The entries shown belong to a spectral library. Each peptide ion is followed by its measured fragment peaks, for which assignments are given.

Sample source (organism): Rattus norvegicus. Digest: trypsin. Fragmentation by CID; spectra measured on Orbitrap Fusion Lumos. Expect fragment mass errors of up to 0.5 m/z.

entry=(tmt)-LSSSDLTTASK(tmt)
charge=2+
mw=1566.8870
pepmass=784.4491
        m/z  height [%]         Ion
     1410.8          20
     1409.8          85
     1392.8           6
     1391.8           7
     1338.8          18
     1225.6          41         y10
     1210.6           6
     1192.7           9         b10
     1138.6          19          y9
     1105.7          14          b9
     1097.7          13
     1096.7          33
     1088.3           6 b9-H2O isotope
     1087.5          16      b9-H2O
     1061.5           8
     1051.6          13          y8
     1034.6          14          b8
     1016.5           9
      990.6           6
      964.5          12          y7
      946.6           6      y7-H2O
      933.6          21          b7
      875.0          11
      874.4          13
      861.1           7
      860.3           8
      850.5           9  y6 isotope
      849.5          93          y6
      832.5          18 b6 or y6-NH3
      818.6           7
      817.7           7
      776.1           7
      775.4          83 parent-H2O 2+
      774.2          14
      769.4          13
      768.5          12
      766.4          23
      763.3          11
      762.5          36
      761.7          10
      759.7           9
      756.7           8
      753.4           8
      752.4          40
      751.2           6
      748.7           7
      736.5          26          y5
      730.9          11
      720.4          10  b5 isotope
      719.3         100          b5
      705.5           7
      635.4          22          y4
      604.4           7
      603.4           8
      599.7           6
      586.5           9      b4-H2O
      534.3          20          y3
      517.3           6
      473.4           6
      463.3          18          y2
      430.3           9          b2
      376.3          17          y1
      343.3          14          b1
      230.2          12
Probability: 99%

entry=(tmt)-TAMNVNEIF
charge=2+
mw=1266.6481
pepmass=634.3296
        m/z  height [%]         Ion
      990.5           1  b7 isotope
      989.5          20          b7
      860.5           2
      843.3           1
      746.4           5          b5
      675.4           2
      625.4          13 parent-H2O 2+
      622.5           1
      621.6           1
      617.0           2
      616.1           5
      615.2           2
      607.5           1
      602.3           2
      593.2           1
      590.3           2
      588.2           1
      568.7           1
      552.5           3
      551.8         100
      551.1           1
      543.4           3
      537.8           6
      533.2           1
      530.2           2
      529.1           2
      522.1           2          y4
      495.2          32
      357.1           1
      279.1           2          y2
Probability: 99%